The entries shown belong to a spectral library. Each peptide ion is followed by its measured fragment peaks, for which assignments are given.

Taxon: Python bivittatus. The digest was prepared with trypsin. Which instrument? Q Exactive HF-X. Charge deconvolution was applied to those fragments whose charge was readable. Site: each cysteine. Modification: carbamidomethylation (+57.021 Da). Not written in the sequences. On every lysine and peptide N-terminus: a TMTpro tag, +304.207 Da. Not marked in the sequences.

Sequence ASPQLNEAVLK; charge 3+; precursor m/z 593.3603
<pre>
peak_mz: 115.087 | height: 51
peak_mz: 216.098 | height: 31 | id: int NE-CO
peak_mz: 226.082 | height: 97 | id: int NE-H2O
peak_mz: 226.119 | height: 122 | id: int PQ
peak_mz: 228.134 | height: 102 | id: int LN
peak_mz: 230.170 | height: 52
peak_mz: 233.180 | height: 30
peak_mz: 244.093 | height: 188 | id: int NE
peak_mz: 297.119 | height: 33 | id: int NEA-H2O
peak_mz: 305.214 | height: 55 | id: tag ion
peak_mz: 315.130 | height: 85 | id: int NEA
peak_mz: 340.150 | height: 42
peak_mz: 357.177 | height: 58 | id: int LNE
peak_mz: 376.251 | height: 149 | id: b1
peak_mz: 415.222 | height: 28
peak_mz: 445.273 | height: 87 | id: b2-H2O
peak_mz: 451.320 | height: 585 | id: y1
peak_mz: 463.283 | height: 519 | id: b2
peak_mz: 532.341 | height: 40 | id: a3
peak_mz: 542.325 | height: 49 | id: b3-H2O
peak_mz: 560.336 | height: 46 | id: b3
peak_mz: 564.404 | height: 719 | id: y2
peak_mz: 577.362 | height: 176
peak_mz: 660.400 | height: 108 | id: a4
peak_mz: 663.472 | height: 266 | id: y3
peak_mz: 670.384 | height: 37 | id: b4-H2O
peak_mz: 688.395 | height: 999 | id: b4
peak_mz: 734.509 | height: 145 | id: y4
peak_mz: 756.455 | height: 39
peak_mz: 773.484 | height: 54 | id: a5
peak_mz: 784.451 | height: 46 | id: b5-NH3
peak_mz: 801.479 | height: 425 | id: b5
peak_mz: 863.552 | height: 35 | id: y5
peak_mz: 870.500 | height: 34
peak_mz: 898.494 | height: 78 | id: b6-NH3
peak_mz: 915.521 | height: 117 | id: b6
peak_mz: 1027.537 | height: 81 | id: b7-NH3
peak_mz: 1044.564 | height: 457 | id: b7
peak_mz: 1098.575 | height: 75 | id: b8-NH3
peak_mz: 1115.602 | height: 44 | id: b8
</pre>
P(correct): 0.99

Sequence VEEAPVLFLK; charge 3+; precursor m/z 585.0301
<pre>
peak_mz: 110.072 | height: 15
peak_mz: 116.071 | height: 57
peak_mz: 120.081 | height: 289 | id: immonium F
peak_mz: 169.133 | height: 122 | id: int PV-CO
peak_mz: 197.128 | height: 104 | id: int PV
peak_mz: 230.170 | height: 38
peak_mz: 233.165 | height: 111 | id: int LF-CO
peak_mz: 233.179 | height: 14
peak_mz: 244.075 | height: 12
peak_mz: 261.160 | height: 47 | id: int LF
peak_mz: 305.214 | height: 37 | id: tag ion
peak_mz: 310.213 | height: 36 | id: int PVL
peak_mz: 373.118 | height: 19
peak_mz: 376.288 | height: 21 | id: a1
peak_mz: 388.288 | height: 20
peak_mz: 404.283 | height: 75 | id: b1
peak_mz: 450.316 | height: 17
peak_mz: 451.320 | height: 566 | id: y1
peak_mz: 533.326 | height: 72 | id: b2
peak_mz: 564.404 | height: 406 | id: y2
peak_mz: 634.374 | height: 25 | id: a3
peak_mz: 644.357 | height: 14 | id: b3-H2O
peak_mz: 662.368 | height: 340 | id: b3
peak_mz: 705.410 | height: 49 | id: a4
peak_mz: 711.472 | height: 268 | id: y3
peak_mz: 715.394 | height: 86 | id: b4-H2O
peak_mz: 732.402 | height: 21
peak_mz: 733.405 | height: 999 | id: b4
peak_mz: 824.557 | height: 89 | id: y4
peak_mz: 830.457 | height: 159 | id: b5
peak_mz: 901.532 | height: 64 | id: a6
peak_mz: 923.626 | height: 12 | id: y5
peak_mz: 929.526 | height: 431 | id: b6
peak_mz: 1042.610 | height: 103 | id: b7
peak_mz: 1189.676 | height: 10 | id: b8
</pre>
P(correct): 0.99

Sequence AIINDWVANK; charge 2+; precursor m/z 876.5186
<pre>
peak_mz: 110.072 | height: 16
peak_mz: 120.081 | height: 33
peak_mz: 136.076 | height: 12
peak_mz: 230.170 | height: 31
peak_mz: 233.180 | height: 16
peak_mz: 305.214 | height: 27 | id: tag ion
peak_mz: 323.225 | height: 47
peak_mz: 328.114 | height: 13
peak_mz: 376.252 | height: 36 | id: b1
peak_mz: 388.288 | height: 12
peak_mz: 451.320 | height: 70 | id: y1
peak_mz: 489.336 | height: 36 | id: b2
peak_mz: 565.364 | height: 24 | id: y2
peak_mz: 602.420 | height: 23 | id: b3
peak_mz: 633.390 | height: 11
peak_mz: 636.401 | height: 47 | id: y3
peak_mz: 735.470 | height: 17 | id: y4
peak_mz: 762.432 | height: 17
peak_mz: 805.333 | height: 11
peak_mz: 831.491 | height: 49 | id: b5
peak_mz: 868.508 | height: 23
peak_mz: 891.475 | height: 29
peak_mz: 921.548 | height: 36 | id: y5
peak_mz: 1017.569 | height: 18 | id: b6
peak_mz: 1020.498 | height: 13
peak_mz: 1038.510 | height: 63
peak_mz: 1109.547 | height: 78
peak_mz: 1116.646 | height: 28 | id: b7
peak_mz: 1150.617 | height: 26 | id: y7
peak_mz: 1180.584 | height: 51
peak_mz: 1187.675 | height: 14 | id: b8
peak_mz: 1263.698 | height: 23 | id: y8
peak_mz: 1301.714 | height: 14 | id: b9
peak_mz: 1376.786 | height: 15 | id: y9
peak_mz: 1522.866 | height: 12
peak_mz: 1590.894 | height: 72
peak_mz: 1595.913 | height: 117
peak_mz: 1688.855 | height: 68
peak_mz: 1734.016 | height: 39
peak_mz: 1752.030 | height: 999 | id: precursor
</pre>
P(correct): 0.99

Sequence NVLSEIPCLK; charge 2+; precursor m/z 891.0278
<pre>
peak_mz: 110.072 | height: 382
peak_mz: 120.081 | height: 314
peak_mz: 136.076 | height: 142
peak_mz: 159.092 | height: 71
peak_mz: 175.119 | height: 263
peak_mz: 227.103 | height: 69
peak_mz: 230.170 | height: 356
peak_mz: 232.177 | height: 89
peak_mz: 233.180 | height: 173
peak_mz: 305.214 | height: 383 | id: tag ion
peak_mz: 323.225 | height: 487
peak_mz: 388.288 | height: 152
peak_mz: 404.283 | height: 100
peak_mz: 418.228 | height: 65
peak_mz: 418.298 | height: 163
peak_mz: 419.257 | height: 241 | id: b1
peak_mz: 420.242 | height: 86
peak_mz: 451.320 | height: 836 | id: y1
peak_mz: 490.331 | height: 81 | id: a2
peak_mz: 518.326 | height: 174 | id: b2
peak_mz: 564.404 | height: 127 | id: y2
peak_mz: 618.378 | height: 105
peak_mz: 631.410 | height: 174 | id: b3
peak_mz: 645.426 | height: 77
peak_mz: 675.399 | height: 70
peak_mz: 718.443 | height: 101 | id: b4
peak_mz: 732.454 | height: 78
peak_mz: 819.487 | height: 77 | id: a5
peak_mz: 821.488 | height: 999 | id: y4
peak_mz: 829.469 | height: 82 | id: b5-H2O
peak_mz: 847.484 | height: 505 | id: b5
peak_mz: 934.568 | height: 91 | id: y5
peak_mz: 960.570 | height: 492 | id: b6
peak_mz: 1117.573 | height: 96
peak_mz: 1150.652 | height: 70 | id: y7
peak_mz: 1328.722 | height: 73
peak_mz: 1620.915 | height: 236
peak_mz: 1625.934 | height: 233
peak_mz: 1762.901 | height: 925
peak_mz: 1781.047 | height: 700 | id: precursor
</pre>
P(correct): 0.99

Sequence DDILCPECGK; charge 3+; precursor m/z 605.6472
<pre>
peak_mz: 116.017 | height: 73
peak_mz: 199.108 | height: 279 | id: int PE-CO
peak_mz: 210.254 | height: 24
peak_mz: 213.069 | height: 32
peak_mz: 227.103 | height: 314 | id: int PE
peak_mz: 230.170 | height: 98
peak_mz: 233.180 | height: 29
peak_mz: 241.064 | height: 33
peak_mz: 244.075 | height: 23
peak_mz: 244.129 | height: 34
peak_mz: 258.091 | height: 33 | id: int CP
peak_mz: 272.070 | height: 29
peak_mz: 305.214 | height: 85 | id: tag ion
peak_mz: 359.138 | height: 33
peak_mz: 387.133 | height: 172 | id: int CPE
peak_mz: 388.289 | height: 60
peak_mz: 420.241 | height: 87 | id: b1
peak_mz: 451.320 | height: 187 | id: y1
peak_mz: 508.341 | height: 592 | id: y2
peak_mz: 535.268 | height: 999 | id: b2
peak_mz: 620.357 | height: 97 | id: a3
peak_mz: 648.352 | height: 998 | id: b3
peak_mz: 668.372 | height: 674 | id: y3
peak_mz: 733.442 | height: 122 | id: a4
peak_mz: 761.436 | height: 752 | id: b4
peak_mz: 778.462 | height: 34
peak_mz: 779.404 | height: 80 | id: y4-H2O
peak_mz: 797.415 | height: 181 | id: y4
peak_mz: 830.458 | height: 127
peak_mz: 858.447 | height: 47
peak_mz: 876.457 | height: 48 | id: y5-H2O
peak_mz: 893.472 | height: 112 | id: a5
peak_mz: 894.467 | height: 613 | id: y5
peak_mz: 921.467 | height: 210 | id: b5
peak_mz: 1049.691 | height: 36
peak_mz: 1054.498 | height: 37 | id: y6
peak_mz: 1054.705 | height: 80
peak_mz: 1055.592 | height: 30
peak_mz: 1209.711 | height: 58
peak_mz: 1209.824 | height: 68
</pre>
P(correct): 0.99